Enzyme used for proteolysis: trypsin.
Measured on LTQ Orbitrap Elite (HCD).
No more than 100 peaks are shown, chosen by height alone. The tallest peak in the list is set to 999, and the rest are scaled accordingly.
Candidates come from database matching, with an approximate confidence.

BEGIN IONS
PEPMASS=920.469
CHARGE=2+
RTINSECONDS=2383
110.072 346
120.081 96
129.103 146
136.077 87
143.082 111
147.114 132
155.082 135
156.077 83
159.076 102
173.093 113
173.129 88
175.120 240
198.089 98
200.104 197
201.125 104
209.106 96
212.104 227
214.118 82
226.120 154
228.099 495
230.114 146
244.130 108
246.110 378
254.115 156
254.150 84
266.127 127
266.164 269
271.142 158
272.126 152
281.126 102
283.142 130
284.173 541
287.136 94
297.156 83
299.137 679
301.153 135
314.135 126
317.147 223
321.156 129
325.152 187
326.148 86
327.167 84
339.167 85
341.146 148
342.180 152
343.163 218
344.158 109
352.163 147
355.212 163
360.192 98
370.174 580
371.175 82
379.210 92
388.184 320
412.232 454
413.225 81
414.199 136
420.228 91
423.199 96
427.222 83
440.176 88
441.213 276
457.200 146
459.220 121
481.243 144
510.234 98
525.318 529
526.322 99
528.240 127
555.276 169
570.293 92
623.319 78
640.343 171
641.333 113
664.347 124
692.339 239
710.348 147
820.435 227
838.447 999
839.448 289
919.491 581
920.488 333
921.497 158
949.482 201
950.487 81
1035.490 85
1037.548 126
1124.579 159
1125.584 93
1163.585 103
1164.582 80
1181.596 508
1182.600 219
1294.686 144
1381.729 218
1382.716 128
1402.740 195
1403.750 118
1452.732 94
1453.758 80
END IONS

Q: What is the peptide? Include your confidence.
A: SGTAAASLGSAQPTDLGAHK
Probability correct: 99%

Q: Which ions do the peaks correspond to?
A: immonium H 110.072 | y_1-H2O 129.103 | int. AA 143.082 | y_1 147.114 | int. TA-H2O 155.082 | int. GT 159.076 | int. TA 173.093 | int. SL-CO 173.129 | int. AQ 200.104 | int. SL 201.125 | int. AH 209.106 | int. GTA-H2O 212.104 | int. AAA 214.118 | int. QP 226.120 | b_3-H2O 228.099 | int. GTA 230.114 | int. TAA 244.130 | b_3 246.110 | int. GAH 266.127 | y_2-H2O 266.164 | y_2 284.173 | int. SAQ 287.136 | int. AQP 297.156 | b_4-H2O 299.137 | int. GTAA 301.153 | int. PTD 314.135 | b_4 317.147 | int. QPT 327.167 | int. GSAQ 344.158 | y_3 355.212 | a_5 360.192 | b_5-H2O 370.174 | b_5-H2O M+1 371.175 | int. LGAH 379.210 | b_5 388.184 | y_4 412.232 | int. PTDL 427.222 | b_6-H2O 441.213 | b_6 459.220 | y_5 525.318 | y_5 M+1 526.322 | b_7-H2O 528.240 | int. PTDLGA 555.276 | y_6-NH3 623.319 | y_6 640.343 | b_8-H2O 641.333 | y_8-H2O 820.435 | y_8 838.447 | y_8 M+1 839.448 | y_9-NH3 949.482 | y_9-NH3 M+1 950.487 | y_10 1037.548 | y_11 1124.579 | y_11 M+1 1125.584 | y_12-H2O 1163.585 | y_12-H2O M+1 1164.582 | y_12 1181.596 | y_12 M+1 1182.600 | y_13 1294.686 | y_14 1381.729 | y_15 1452.732

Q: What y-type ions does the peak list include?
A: y1, y2, y3, y4, y5, y6, y8, y10, y11, y12, y13, y14 and y15.

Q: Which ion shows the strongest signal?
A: What appears at m/z 838.447 is y_8, namely the last 8 residues (PTDLGAHK), charge 1+.